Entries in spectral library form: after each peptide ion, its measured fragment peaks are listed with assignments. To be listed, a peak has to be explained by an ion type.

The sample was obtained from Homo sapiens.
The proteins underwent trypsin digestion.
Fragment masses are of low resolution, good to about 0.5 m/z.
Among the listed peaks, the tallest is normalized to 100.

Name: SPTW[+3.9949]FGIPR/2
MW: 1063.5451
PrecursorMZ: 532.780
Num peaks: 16
272.13 79 y2
286.13 15 b3
442.26 94 y4
443.28 25 y4+i
523.58 68 parent-18(2+)
589.31 100 y5
590.30 24 y5+i
595.31 10 a5
623.26 13 b5
680.17 9 b6
779.38 34 y6
780.40 19 y6+i
793.41 30 b7
872.35 6 b8-18
880.45 26 y7
881.37 7 y7+i
Certainty: 0.90